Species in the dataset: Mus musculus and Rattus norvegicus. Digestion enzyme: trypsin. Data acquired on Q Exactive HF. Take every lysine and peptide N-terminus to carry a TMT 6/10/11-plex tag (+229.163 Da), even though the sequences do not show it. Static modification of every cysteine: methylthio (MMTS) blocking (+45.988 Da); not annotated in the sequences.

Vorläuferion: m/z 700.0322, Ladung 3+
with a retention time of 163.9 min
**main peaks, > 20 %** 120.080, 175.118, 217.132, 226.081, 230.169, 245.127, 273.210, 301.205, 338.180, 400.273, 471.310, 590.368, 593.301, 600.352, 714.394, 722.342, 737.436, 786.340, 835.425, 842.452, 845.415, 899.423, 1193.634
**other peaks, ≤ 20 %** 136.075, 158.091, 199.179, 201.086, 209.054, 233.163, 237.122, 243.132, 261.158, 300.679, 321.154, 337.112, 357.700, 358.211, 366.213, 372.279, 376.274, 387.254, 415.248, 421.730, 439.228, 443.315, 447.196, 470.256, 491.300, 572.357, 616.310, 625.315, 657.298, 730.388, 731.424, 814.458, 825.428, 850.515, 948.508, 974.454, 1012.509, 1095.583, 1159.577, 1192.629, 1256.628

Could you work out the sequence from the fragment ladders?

The neutral mass is 2097.075 Da for the 3+ precursor at m/z 700.0322.

The y series is read from the C-terminus and starts from water plus a proton (19.018):
y1 175.118: +156.100 = R
y2 338.180: +163.062 = Y
y3 439.228: +101.048 = T
y5 657.298: +218.070 = a gap consistent with A + M(+15.99), or M + S
y6 786.340: +129.042 = E
y7 899.423: +113.083 = L/I
y8 1012.509: +113.086 = L/I
y9 1159.577: +147.068 = F
y10 1256.628: +97.051 = P
From the last y ion to the whole peptide (MH+): 841.45 = a gap, left open

b series | from N-terminus | start H+ (1.007):
b1 301.205: +300.198 = A with the terminal +229.16
b2 400.273: +99.068 = V
b3 471.310: +71.037 = A
b4 600.352: +129.042 = E
b5 714.394: +114.042 = N
b6 842.452: +128.058 = Q

The steps fix AVAENQPFLLE<gap 218.070>TYR, where a mass stands for residues that they leave open. L is written for L/I.

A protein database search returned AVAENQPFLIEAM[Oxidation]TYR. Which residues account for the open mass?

218.070: AM[Oxidation], 218.073 by calculation
Peptide mass: 2097.077 Da (calculated).

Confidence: 0.99
Marked peaks: 120.080 is imm. F, 136.075 is imm. Y, 158.091 is y1-17, 175.118 is y1, 201.086 is int(AE), 217.132 is int(PF-28), 230.169 is whole tag, 233.163 is int(FL-28), 243.132 is int(IE), 245.127 is int(PF), 261.158 is int(FL), 273.210 is a1, 301.205 is b1, 321.154 is y2-17, 338.180 is y2, 358.211 is int(PFL), 372.279 is a2, 400.273 is b2, 439.228 is y3, 443.315 is a3, 471.310 is b3, 572.357 is a4, 593.301 is y5-64, 600.352 is b4, 657.298 is y5, 714.394 is b5, 722.342 is y6-64, 786.340 is y6, 814.458 is a6, 825.428 is b6-17, 835.425 is y7-64, 842.452 is b6, 899.423 is y7, 948.508 is y8-64, 1012.509 is y8, 1095.583 is y9-64, 1159.577 is y9, 1192.629 is y10-64, 1193.634 is y10-64 M+1, 1256.628 is y10